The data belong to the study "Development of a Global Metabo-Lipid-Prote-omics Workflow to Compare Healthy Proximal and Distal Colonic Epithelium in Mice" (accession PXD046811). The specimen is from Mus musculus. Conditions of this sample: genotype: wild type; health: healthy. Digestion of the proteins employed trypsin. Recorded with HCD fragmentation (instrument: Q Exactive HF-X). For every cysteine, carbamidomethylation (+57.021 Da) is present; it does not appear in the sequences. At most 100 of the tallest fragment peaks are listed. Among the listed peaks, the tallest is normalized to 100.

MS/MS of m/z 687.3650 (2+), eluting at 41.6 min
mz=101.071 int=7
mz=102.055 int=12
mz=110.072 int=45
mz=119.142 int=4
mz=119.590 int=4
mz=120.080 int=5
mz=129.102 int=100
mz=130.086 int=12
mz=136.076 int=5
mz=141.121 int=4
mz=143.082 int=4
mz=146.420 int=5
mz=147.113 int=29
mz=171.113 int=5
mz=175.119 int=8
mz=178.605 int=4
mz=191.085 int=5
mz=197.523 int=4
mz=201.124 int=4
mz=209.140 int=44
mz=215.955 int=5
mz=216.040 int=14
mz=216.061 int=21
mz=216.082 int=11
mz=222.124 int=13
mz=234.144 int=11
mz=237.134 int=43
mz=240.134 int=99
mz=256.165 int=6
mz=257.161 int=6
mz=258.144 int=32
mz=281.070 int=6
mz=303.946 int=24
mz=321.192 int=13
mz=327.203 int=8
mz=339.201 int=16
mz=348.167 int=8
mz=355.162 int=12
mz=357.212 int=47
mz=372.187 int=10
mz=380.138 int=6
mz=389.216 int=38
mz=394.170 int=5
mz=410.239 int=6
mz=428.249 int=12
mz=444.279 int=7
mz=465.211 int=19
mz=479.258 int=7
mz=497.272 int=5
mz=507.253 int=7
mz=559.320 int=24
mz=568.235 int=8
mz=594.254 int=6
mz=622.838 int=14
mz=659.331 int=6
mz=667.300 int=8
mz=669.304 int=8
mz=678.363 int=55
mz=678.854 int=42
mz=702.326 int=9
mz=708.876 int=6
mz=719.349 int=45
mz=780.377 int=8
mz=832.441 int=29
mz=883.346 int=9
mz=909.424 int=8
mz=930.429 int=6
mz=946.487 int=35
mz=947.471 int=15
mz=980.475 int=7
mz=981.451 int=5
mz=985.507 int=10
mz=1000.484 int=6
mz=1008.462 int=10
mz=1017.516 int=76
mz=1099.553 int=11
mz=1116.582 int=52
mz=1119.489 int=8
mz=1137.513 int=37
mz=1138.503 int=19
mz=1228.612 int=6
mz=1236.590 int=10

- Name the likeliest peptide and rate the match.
  EKVANLCGINQK - 99%

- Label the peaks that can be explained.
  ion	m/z
y1	147.113
y3	389.216
y5	559.320
y6	719.349
y7	832.441
y8	946.487
y9	1017.516
y10	1116.582
y11^2	622.838
b2	258.144
b3	357.212
b4	428.249
b9	985.507
b10	1099.553
y1-18	129.102
y1-17	130.086
y2-18	257.161
y3-17	372.187
y6-17	702.326
y9-17	1000.484
b2-18	240.134
b3-18	339.201
b4-18	410.239
a1	102.055
parent-18^2	678.363
parent-17^2	678.854
internal-VA	171.113
immonium Q	101.071